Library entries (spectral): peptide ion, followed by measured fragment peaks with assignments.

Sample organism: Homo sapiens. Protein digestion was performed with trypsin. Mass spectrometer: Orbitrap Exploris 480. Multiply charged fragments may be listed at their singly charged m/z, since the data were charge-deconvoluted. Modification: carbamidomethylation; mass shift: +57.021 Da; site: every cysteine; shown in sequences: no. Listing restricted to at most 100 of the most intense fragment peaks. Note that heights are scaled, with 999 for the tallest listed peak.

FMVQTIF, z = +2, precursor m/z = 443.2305
120.081: I = 999 "F immonium"
120.091: I = 85
147.638: I = 39
149.045: I = 142
166.086: I = 964 "y1"
166.750: I = 44
167.055: I = 55
185.092: I = 49
187.144: I = 62 "internal TI-CO"
203.120: I = 55
212.103: I = 93 "internal QT-H2O"
215.139: I = 63 "internal TI"
221.085: I = 214
226.695: I = 177
228.134: I = 97 "internal VQ"
230.112: I = 55 "internal QT"
239.094: I = 250
251.122: I = 167 "a2"
264.989: I = 108
277.348: I = 43
279.117: I = 275 "b2"
281.147: I = 63
295.144: I = 100
311.172: I = 128 "internal VQT-H2O"
329.180: I = 100 "internal VQT"
337.686: I = 41
355.071: I = 92
362.156: I = 52
378.183: I = 110 "b3"
446.258: I = 57
506.239: I = 63 "b4"
589.281: I = 102 "b5-H2O"
607.291: I = 103 "b5"
864.358: I = 44
Posterior probability: 95%

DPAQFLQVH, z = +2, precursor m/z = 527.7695
110.071: I = 230 "H immonium"
113.060: I = 101
120.081: I = 178 "F immonium"
129.102: I = 156
130.087: I = 110
131.071: I = 43
133.043: I = 258
133.085: I = 60
136.075: I = 212
141.103: I = 78
147.112: I = 181
156.077: I = 338 "y1"
157.134: I = 80
165.055: I = 67
166.062: I = 42
169.097: I = 53
173.129: I = 101
175.119: I = 69
182.081: I = 102
183.113: I = 119
183.149: I = 47
185.092: I = 302 "a2"
185.128: I = 110
187.107: I = 66
187.144: I = 148
197.129: I = 48
199.181: I = 103
200.103: I = 44
201.123: I = 999
213.087: I = 255 "b2"
215.140: I = 68
226.704: I = 160
227.176: I = 95
229.119: I = 165
235.119: I = 141
246.125: I = 215
248.160: I = 160
251.150: I = 81
255.145: I = 200 "y2"
266.114: I = 78 "b3-H2O"
274.122: I = 121
284.124: I = 256 "b3"
288.201: I = 54
297.156: I = 56 "internal PAQ"
300.153: I = 270
340.262: I = 64
345.160: I = 109
347.229: I = 69
365.195: I = 54 "y3-H2O"
366.179: I = 89 "y3-NH3"
371.228: I = 62
383.201: I = 44 "y3"
389.217: I = 92 "internal QFL"
395.149: I = 42
412.182: I = 77 "b4"
461.743: I = 47 "y8-NH3++"
466.276: I = 66
470.255: I = 85 "y8++"
496.287: I = 144 "y4"
523.288: I = 44
533.292: I = 192
548.283: I = 57
549.793: I = 689
554.785: I = 48
580.272: I = 51
589.313: I = 57
598.322: I = 307
603.309: I = 65
610.366: I = 101
617.843: I = 46
643.358: I = 283 "y5"
656.399: I = 406
669.333: I = 148
669.824: I = 77
672.343: I = 79
678.335: I = 261
694.365: I = 92
709.311: I = 61
709.448: I = 48
710.443: I = 54
716.396: I = 53
733.411: I = 86
752.360: I = 45
754.388: I = 158 "y6-NH3"
771.414: I = 132 "y6"
780.476: I = 297
826.411: I = 55
829.480: I = 106
842.446: I = 198 "y7"
848.437: I = 279
851.410: I = 45
856.390: I = 110
870.500: I = 140
940.484: I = 86
941.533: I = 138
943.412: I = 166
961.518: I = 287
1009.428: I = 55
1036.536: I = 84
1054.546: I = 243
Posterior probability: 99%

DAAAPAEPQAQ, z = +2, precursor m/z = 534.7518
110.071: I = 171
120.080: I = 79
129.066: I = 134 "y1-H2O"
129.102: I = 342
130.050: I = 62 "y1-NH3"
130.087: I = 59
130.993: I = 36
133.061: I = 57
136.076: I = 190
147.076: I = 283 "y1"
147.113: I = 138
149.045: I = 74
159.077: I = 73 "a2"
159.092: I = 39
159.113: I = 37
169.097: I = 42
173.128: I = 407
175.119: I = 189
176.020: I = 42
178.052: I = 43
183.112: I = 60
187.071: I = 288 "b2"
187.107: I = 43
190.053: I = 119
190.083: I = 30
201.020: I = 73
201.123: I = 81
210.025: I = 70
213.088: I = 72
214.117: I = 213 "internal AAA"
218.114: I = 169 "y2"
218.150: I = 129
221.084: I = 54
223.156: I = 52
225.044: I = 36
226.119: I = 184
226.705: I = 206
229.118: I = 62
230.115: I = 63 "a3"
235.108: I = 69
248.162: I = 42
249.159: I = 47
258.108: I = 999 "b3"
281.050: I = 102
288.203: I = 69
289.205: I = 176
297.156: I = 77 "internal PQA"
298.140: I = 149 "internal PAE"
299.061: I = 244
319.096: I = 144
329.145: I = 112 "b4"
329.185: I = 124
357.181: I = 165
415.035: I = 118
418.168: I = 40
423.690: I = 42
425.701: I = 98
426.196: I = 77 "b5"
435.195: I = 43
443.224: I = 394 "y4"
485.276: I = 62
486.777: I = 66
503.109: I = 48
517.248: I = 47
523.304: I = 529
526.245: I = 56 "p-NH3++"
529.275: I = 76
594.288: I = 122 "internal PAEPQA"
611.310: I = 52
614.327: I = 476
616.302: I = 43
651.390: I = 64
665.324: I = 54
691.285: I = 43
713.357: I = 950
722.332: I = 42
723.343: I = 50
740.353: I = 377 "y7"
742.422: I = 216
805.346: I = 59
811.388: I = 45 "y8"
817.385: I = 39
851.386: I = 163 "b9"
855.503: I = 60
868.405: I = 245
879.499: I = 45
941.062: I = 43
1004.557: I = 204
1069.554: I = 819
Posterior probability: 99%